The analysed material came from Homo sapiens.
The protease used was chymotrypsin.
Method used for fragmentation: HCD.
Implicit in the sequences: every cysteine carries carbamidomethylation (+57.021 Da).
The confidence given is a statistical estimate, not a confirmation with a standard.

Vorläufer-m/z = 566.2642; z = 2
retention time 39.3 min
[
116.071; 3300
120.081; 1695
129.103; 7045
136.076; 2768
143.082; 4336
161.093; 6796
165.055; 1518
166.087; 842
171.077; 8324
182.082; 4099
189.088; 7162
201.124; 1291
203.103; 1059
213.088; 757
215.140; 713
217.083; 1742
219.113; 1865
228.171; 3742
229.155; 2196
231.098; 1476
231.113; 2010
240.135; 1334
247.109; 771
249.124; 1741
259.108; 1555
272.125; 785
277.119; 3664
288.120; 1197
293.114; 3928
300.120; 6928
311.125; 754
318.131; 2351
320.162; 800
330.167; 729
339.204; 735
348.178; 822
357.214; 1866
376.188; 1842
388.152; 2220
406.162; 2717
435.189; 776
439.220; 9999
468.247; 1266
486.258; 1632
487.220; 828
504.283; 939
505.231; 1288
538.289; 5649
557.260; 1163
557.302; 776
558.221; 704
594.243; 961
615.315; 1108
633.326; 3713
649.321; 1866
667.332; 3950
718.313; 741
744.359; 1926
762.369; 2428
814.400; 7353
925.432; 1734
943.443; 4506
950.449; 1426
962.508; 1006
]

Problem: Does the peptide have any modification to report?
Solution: No.

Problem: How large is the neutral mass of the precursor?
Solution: 1130.514 Da, from (m/z − 1.00728) × 2.

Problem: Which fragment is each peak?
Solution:
182.082  y1
311.125  y2
439.220  y3
538.289  y4
667.332  y5
814.400  y6
943.443  y7
189.088  b2
318.131  b3
594.243  b5
950.449  b8
293.114  y2-H2O
649.321  y5-H2O
925.432  y7-H2O
171.077  b2-H2O
300.120  b3-H2O
161.093  a2
557.260  prec-H2O^2
203.103  internal-TE-CO
213.088  internal-TE-H2O
228.171  internal-VK
231.098  internal-TE
249.124  internal-EF-CO
259.108  internal-EF-H2O
277.119  internal-EF
339.204  internal-EVK-H2O
357.214  internal-EVK
376.188  internal-FEV
388.152  internal-EFE-H2O
406.162  internal-EFE
486.258  internal-EVKE
504.283  internal-FEVK
505.231  internal-EFEV
120.081  imm(F)
136.076  imm(Y)

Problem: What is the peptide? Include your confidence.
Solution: STEFEVKEY
Probability correct: 99%